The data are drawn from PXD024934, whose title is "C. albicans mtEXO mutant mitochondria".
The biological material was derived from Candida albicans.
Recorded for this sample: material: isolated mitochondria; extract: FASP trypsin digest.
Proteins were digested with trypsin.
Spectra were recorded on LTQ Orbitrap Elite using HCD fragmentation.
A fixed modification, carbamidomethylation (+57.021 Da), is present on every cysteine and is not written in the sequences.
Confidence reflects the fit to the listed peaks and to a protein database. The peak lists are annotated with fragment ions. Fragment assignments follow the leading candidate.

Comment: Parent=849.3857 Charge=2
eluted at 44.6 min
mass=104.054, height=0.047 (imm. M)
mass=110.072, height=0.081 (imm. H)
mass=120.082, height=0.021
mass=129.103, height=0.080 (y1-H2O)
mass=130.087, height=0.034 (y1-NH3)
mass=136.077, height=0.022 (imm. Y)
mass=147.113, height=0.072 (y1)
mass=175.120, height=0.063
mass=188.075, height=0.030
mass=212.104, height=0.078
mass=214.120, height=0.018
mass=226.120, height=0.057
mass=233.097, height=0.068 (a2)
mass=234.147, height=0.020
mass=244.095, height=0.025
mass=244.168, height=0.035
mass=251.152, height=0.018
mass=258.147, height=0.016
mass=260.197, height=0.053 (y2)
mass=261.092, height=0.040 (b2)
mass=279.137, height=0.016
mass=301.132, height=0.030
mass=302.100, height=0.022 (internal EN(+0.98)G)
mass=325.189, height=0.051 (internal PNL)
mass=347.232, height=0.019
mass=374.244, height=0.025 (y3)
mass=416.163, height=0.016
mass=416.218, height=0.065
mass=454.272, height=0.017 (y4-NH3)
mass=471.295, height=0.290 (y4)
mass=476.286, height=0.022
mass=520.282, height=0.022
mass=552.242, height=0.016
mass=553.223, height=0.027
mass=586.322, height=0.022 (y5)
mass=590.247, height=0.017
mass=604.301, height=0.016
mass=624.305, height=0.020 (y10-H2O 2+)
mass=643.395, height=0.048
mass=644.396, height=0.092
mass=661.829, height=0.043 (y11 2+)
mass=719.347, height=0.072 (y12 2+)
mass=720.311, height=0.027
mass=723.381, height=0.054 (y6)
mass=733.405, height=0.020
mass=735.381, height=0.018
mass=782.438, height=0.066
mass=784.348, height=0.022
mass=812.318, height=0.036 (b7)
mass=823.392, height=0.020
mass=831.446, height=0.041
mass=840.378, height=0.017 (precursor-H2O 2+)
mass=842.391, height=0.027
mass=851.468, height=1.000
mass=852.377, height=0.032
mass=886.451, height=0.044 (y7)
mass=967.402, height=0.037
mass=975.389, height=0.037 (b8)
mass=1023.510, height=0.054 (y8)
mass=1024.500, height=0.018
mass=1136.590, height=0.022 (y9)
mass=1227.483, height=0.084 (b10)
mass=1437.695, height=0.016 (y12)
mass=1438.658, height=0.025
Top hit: MEN(+0.98)GELHYHDPNLK
Estimated probability: 0.99
Other candidates: n/a
Monoisotopic mass: 1696.7515 Da
Precursor mass error: +3.1 ppm
Bond coverage: 11 of 13
Protein: Ubiquinone biosynthesis protein COQ4, mitochondrial (COQ4, Q5AI44)
Location: 47-60
Measured neutral mass: 1696.757 Da